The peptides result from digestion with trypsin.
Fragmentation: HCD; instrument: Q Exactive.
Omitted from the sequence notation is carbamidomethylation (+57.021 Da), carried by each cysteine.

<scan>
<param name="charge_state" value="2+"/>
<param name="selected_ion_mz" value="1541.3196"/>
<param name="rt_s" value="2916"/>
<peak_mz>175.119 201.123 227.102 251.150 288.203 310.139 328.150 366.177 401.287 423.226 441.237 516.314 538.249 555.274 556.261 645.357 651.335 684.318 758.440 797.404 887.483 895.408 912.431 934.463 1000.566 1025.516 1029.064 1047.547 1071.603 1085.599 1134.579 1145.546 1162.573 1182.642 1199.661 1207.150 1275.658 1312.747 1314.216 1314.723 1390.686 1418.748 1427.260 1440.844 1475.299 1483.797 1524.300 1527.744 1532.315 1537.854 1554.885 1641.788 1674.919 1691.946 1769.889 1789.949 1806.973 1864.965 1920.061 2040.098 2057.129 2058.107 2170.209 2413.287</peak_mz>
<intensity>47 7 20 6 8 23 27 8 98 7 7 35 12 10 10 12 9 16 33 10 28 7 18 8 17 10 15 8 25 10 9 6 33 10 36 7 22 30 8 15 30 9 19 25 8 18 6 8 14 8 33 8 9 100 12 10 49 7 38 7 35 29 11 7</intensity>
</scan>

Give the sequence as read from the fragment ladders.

Given a precursor m/z of 1541.3196 and a charge of 2+, the neutral mass equals 3080.625 Da.

y ions read from the C-terminal end; the starting point is water plus a proton (19.018):
y1 175.119: +156.101 = R
y2 288.203: +113.084 = L/I
y3 401.287: +113.084 = L/I
y4 516.314: +115.027 = D
y5 645.357: +129.043 = E
y6 758.440: +113.083 = L/I
y7 887.483: +129.043 = E
y8 1000.566: +113.083 = L/I
y9 1071.603: +71.037 = A
y10 1199.661: +128.058 = Q
y11 1312.747: +113.086 = L/I
y12 1440.844: +128.097 = K
y13 1554.885: +114.041 = N
y14 1691.946: +137.061 = H
y15 1806.973: +115.027 = D
y16 1920.061: +113.088 = L/I
y17 2057.129: +137.068 = H
y18 2170.209: +113.080 = L/I
y20 2413.287: +243.078 = a gap that fits D + Q, or E + N (order open)
Between the last y ion and the whole peptide (MH+): 668.34 = unidentified residues

b series, read from the N-terminus, starting from a proton (1.007):
b 556.261: +555.254 = unidentified residues
b 912.431: +356.170 = unidentified residues
b 1025.516: +113.085 = L/I
b 1162.573: +137.057 = H
b 1275.658: +113.085 = L/I
b 1390.686: +115.028 = D
b 1527.744: +137.058 = H
b 1641.788: +114.044 = N
b 1769.889: +128.101 = K

Across the two ladders, b 556.261 to the complement of y 2413.287: 113.09 = L/I

These singly charged ions give only part of the sequence: [555.254]L[243.078]LHLDHNKLQALELEDLLR. L is written for L/I.

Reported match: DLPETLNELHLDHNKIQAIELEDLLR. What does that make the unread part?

555.254: DLPET, 555.254 by calculation
243.078: NE, 243.086 by calculation
Its calculated mass is 3080.614 Da, and the precursor gives 3080.625.

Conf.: 99%
Fragment annotation: [(1691.946, "y14"), (401.287, "y3"), (1806.973, "y15"), (175.119, "y1"), (1920.061, "y16"), (1199.661, "y10"), (2057.129, "y17"), (516.314, "y4"), (758.440, "y6"), (1162.573, "b10"), (1554.885, "y13"), (1312.747, "y11"), (1390.686, "b12"), (887.483, "y7"), (328.150, "int. PET"), (1071.603, "y9"), (1440.844, "y12"), (310.139, "int. PET-H2O"), (1275.658, "b11"), (227.102, "int. PE"), (1427.260, "y24^2+"), (1483.797, "y25^2+"), (912.431, "b8"), (1000.566, "y8"), (684.318, "int. PETLNE"), (1314.723, "y22^2+ M+1"), (1029.064, "y17^2+"), (1532.315, "precursor-H2O^2+"), (538.249, "b5-H2O"), (645.357, "y5"), (1769.889, "b15"), (2170.209, "y18"), (1182.642, "y10-NH3"), (1025.516, "b9"), (555.274, "int. PETLN"), (556.261, "b5"), (1789.949, "y15-NH3"), (1085.599, "y18^2+"), (1674.919, "y14-NH3"), (1134.579, "a10"), (651.335, "b6-H2O"), (1418.748, "y24-NH3^2+"), (288.203, "y2"), (1475.299, "y25-NH3^2+"), (1537.854, "y13-NH3"), (366.177, "int. HLD"), (1314.216, "y22^2+"), (1527.744, "b13"), (1641.788, "b14"), (895.408, "b8-NH3"), (201.123, "a2"), (1207.150, "y20^2+"), (1864.965, "b16-H2O"), (2413.287, "y20"), (2040.098, "y17-NH3"), (441.237, "int. LPET"), (251.150, "int. LH"), (1145.546, "b10-NH3")]